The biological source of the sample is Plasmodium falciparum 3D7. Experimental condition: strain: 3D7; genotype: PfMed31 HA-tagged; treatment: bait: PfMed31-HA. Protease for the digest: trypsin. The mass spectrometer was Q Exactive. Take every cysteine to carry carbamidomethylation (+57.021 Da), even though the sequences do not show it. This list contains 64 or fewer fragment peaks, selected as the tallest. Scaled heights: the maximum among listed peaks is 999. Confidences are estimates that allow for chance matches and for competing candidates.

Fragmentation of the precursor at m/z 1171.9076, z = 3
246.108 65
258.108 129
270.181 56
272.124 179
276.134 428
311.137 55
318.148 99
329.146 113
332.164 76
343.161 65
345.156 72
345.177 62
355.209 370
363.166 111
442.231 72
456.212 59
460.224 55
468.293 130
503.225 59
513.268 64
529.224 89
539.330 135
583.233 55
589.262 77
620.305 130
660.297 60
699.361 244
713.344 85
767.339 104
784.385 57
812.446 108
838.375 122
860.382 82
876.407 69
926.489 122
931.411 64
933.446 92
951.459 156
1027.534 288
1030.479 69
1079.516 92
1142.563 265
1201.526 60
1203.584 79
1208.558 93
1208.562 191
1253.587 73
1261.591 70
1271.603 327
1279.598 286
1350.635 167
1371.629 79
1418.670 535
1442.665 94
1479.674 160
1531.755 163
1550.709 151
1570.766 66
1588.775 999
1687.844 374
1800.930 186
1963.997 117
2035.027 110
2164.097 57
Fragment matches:
ion	m/z
y(14)	1588.775
y(12)	1418.670
b(2)	276.134
y(15)	1687.844
y(3)	355.209
y(11)	1271.603
y(9)	1027.534
b(12)	1279.598
y(10)	1142.563
y(6)	699.361
b(11)	1208.562
y(16)	1800.930
internal EAA	272.124
b(13)	1350.635
y(13)	1531.755
b(14)	1479.674
b(9)	951.459
b(15)	1550.709
y(5)	539.330
b(6)	620.305
y(4)	468.293
internal QE	258.108
b(8)	838.375
y(8)	926.489
y(17)	1963.997
internal QEA	329.146
b(3)	363.166
y(18)	2035.027
y(7)	812.446
b(7)	767.339
internal AVM[Oxidation]	318.148
b(9)-H2O	933.446
b(10)	1079.516
internal M[Oxidation]AL	332.164
y(11)-H2O	1253.587
internal ALQE	442.231
b(3)-H2O	345.156
b(12)-H2O	1261.591
y(14)-H2O	1570.766
internal AAEA	343.161
internal SSA	246.108
internal SSAV	345.177
b(5)-H2O	503.225
internal LVG	270.181
internal M[Oxidation]ALQ	460.224
internal QEA-H2O	311.137
Rank 1: FQSSAVM[Oxidation]ALQEAAEAYLVGLFEDTNLCAIHAK
Estimated probability: 0.99
Could also be: -
Molecular formula: C155H241N39O50S2
Calculated monoisotopic mass: 3512.6956 Da
Matched intensity: 86%
Bond coverage: 26 of 31
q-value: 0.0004
Protein match: Histone H3 (PF3D7_0610400, C6KSV0)
Organism: Plasmodium falciparum
Residues whose order the peaks leave open: F1-Q2, S4-V6, H30-K32